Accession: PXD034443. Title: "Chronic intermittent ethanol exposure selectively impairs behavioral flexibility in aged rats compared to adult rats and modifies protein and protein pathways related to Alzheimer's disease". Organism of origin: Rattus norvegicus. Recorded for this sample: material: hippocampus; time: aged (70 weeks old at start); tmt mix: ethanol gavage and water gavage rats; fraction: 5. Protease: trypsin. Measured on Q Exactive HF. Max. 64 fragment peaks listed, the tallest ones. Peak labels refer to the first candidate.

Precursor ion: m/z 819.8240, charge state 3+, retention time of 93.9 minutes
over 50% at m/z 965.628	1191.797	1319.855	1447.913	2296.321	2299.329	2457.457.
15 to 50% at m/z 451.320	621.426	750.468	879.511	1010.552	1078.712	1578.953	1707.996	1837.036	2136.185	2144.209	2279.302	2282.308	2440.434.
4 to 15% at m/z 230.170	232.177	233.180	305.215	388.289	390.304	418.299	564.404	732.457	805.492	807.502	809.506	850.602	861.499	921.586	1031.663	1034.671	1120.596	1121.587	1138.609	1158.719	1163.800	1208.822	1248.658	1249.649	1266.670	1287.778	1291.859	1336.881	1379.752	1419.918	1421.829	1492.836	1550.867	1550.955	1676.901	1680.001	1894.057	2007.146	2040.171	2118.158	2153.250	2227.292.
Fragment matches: 451.320 -> y1 +K(tmtpro), 564.404 -> y2 +L, 621.426 -> y3 +G, 750.468 -> y4 +E, 879.511 -> y5 +E, 1010.552 -> y6 +M, 1138.609 -> y7 +Q, 1266.670 -> y8 +Q, 1379.752 -> y9 +L, 1492.836 -> y10 +L, 2040.171 -> y12 +K(tmtpro)D, 418.299 -> b1 +(tmtpro)-I, 850.602 -> b2 +K(tmtpro), 965.628 -> b3 +D, 1078.712 -> b4 +L, 1191.797 -> b5 +L, 1319.855 -> b6 +Q, 1447.913 -> b7 +Q, 1578.953 -> b8 +M, 1707.996 -> b9 +E, 1837.036 -> b10 +E, 1894.057 -> b11 +G, 2007.146 -> b12 +L, 732.457 -> y4-H2O, 861.499 -> y5-H2O, 1120.596 -> y7-H2O, 1121.587 -> y7-NH3, 1248.658 -> y8-H2O, 1249.649 -> y8-NH3, 390.304 -> a1, 1163.800 -> a5, 1291.859 -> a6, 1419.918 -> a7, 1550.955 -> a8, 1680.001 -> a9, 2457.457 -> p, 305.215 -> intact tag
Possible sequences:
- (tmtpro)-IK(tmtpro)DLLQQMEEGLK(tmtpro), near certain
Calculated mass: 2456.4494 Da
Precursor error: +0.3 ppm
Share of listed intensity explained: 66%